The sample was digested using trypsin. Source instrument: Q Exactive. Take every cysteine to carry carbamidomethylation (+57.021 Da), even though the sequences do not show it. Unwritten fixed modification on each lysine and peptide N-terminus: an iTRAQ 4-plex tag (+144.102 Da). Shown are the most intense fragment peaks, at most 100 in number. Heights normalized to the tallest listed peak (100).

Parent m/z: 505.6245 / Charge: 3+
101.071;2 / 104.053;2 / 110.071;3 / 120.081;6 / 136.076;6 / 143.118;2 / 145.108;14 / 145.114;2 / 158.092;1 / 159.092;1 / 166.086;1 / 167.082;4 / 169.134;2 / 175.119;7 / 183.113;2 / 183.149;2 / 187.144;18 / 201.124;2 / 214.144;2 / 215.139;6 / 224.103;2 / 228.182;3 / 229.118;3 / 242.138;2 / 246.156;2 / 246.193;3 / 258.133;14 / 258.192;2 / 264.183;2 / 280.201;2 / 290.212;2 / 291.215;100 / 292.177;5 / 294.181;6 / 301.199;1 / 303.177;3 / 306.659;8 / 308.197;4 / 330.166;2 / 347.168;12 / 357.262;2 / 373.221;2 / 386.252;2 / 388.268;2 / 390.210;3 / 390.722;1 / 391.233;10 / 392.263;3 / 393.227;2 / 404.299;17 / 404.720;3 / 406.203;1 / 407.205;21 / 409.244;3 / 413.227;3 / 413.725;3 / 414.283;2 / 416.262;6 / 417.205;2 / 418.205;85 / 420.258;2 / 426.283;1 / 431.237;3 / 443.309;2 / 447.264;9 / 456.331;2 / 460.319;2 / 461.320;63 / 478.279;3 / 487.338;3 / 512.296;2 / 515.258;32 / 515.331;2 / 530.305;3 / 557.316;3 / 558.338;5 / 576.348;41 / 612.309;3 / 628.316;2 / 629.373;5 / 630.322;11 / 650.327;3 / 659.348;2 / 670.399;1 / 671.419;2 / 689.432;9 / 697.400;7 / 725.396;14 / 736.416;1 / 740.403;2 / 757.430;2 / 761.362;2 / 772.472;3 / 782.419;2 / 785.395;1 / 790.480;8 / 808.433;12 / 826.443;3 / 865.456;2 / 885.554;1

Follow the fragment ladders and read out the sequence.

The precursor's neutral mass is 1513.852 Da, given m/z 505.6245 and charge 3+.

y ladder (C-terminus first), start = water + proton (19.018):
y1 291.215: +272.197 = K(+144.10)
y2 404.299: +113.084 = L/I
y3 461.320: +57.021 = G
y4 576.348: +115.028 = D
y5 689.432: +113.084 = L/I
y6 790.480: +101.048 = T
Beyond the last y ion, up to the whole peptide (MH+): 724.38 = unidentified residues

The b ions, taken from the N-terminus, build up from a proton (1.007):
b2 347.168: +346.161 = a gap that fits A + M, or D + S, after taking off the terminal +144.10 (order open)
b3 418.205: +71.037 = A
b4 515.258: +97.053 = P
b5 612.309: +97.051 = P
b6 725.396: +113.087 = L/I
b7 826.443: +101.047 = T

Putting the steps together: <346.161>APPLTLDGLK. This is not a full sequence. I and L are not distinguished.

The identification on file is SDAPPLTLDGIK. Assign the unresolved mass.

The gap of 346.161 is [iTRAQ4plex]-SD, calculated 346.161.
Whole peptide: calculated 1513.860 Da, measured 1513.852.

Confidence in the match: firm, 99%
Ion assignments: 291.215 = y1+, 418.205 = b3+, 461.320 = y3+, 576.348 = y4+, 515.258 = b4+, 187.144 = internal LT-CO, 404.299 = y2+, 145.108 = tag ion, 725.396 = b6+, 347.168 = b2+, 808.433 = b7-H2O+, 689.432 = y5+, 790.480 = y6+, 697.400 = a6+, 215.139 = internal LT, 558.338 = y4-H2O+, 308.197 = internal PPL, 612.309 = b5+, 409.244 = internal PPLT, 390.210 = a3+, 229.118 = internal LD, 826.443 = b7+, 772.472 = y6-H2O+, 201.124 = internal LD-CO, 330.166 = internal TLD, 671.419 = y5-H2O+, 443.309 = y3-H2O+, 885.554 = y7-H2O+